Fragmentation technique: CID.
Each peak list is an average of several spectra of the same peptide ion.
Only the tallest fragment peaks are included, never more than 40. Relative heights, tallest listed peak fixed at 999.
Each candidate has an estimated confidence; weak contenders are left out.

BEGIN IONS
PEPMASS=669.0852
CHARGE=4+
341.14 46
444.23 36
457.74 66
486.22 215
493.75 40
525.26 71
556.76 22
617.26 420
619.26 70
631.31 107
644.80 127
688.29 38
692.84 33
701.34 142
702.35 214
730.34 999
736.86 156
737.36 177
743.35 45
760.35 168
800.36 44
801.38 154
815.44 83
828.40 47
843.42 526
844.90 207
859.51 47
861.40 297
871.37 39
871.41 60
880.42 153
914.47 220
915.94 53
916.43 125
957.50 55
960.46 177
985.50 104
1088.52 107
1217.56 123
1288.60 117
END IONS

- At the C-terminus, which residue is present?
  K, lysine.

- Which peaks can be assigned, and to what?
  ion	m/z
b8²⁺	457.74
b4	486.22
b5	617.26
y5	631.31
y11²⁺	644.80
y12-NH3²⁺	692.84
y12²⁺	701.34
a6	702.35
b6	730.34
y13²⁺	736.86
y13²⁺ isotope	737.36
y6	760.35
y14²⁺	801.38
a7	815.44
b7	843.42
y15²⁺	844.90
y7	861.40
y16-H2O²⁺	871.41
y16²⁺	880.42
b8	914.47
y17²⁺	915.94
a9	957.50
y8	960.46
b9	985.50
y9	1088.52
y10	1217.56
y11	1288.60

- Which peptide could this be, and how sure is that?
  VRDDMLLAASEALAEQVTEAHYAK[Acetyl] (99%)

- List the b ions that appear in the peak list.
  b4, b5, b6, b7, b8 and b9.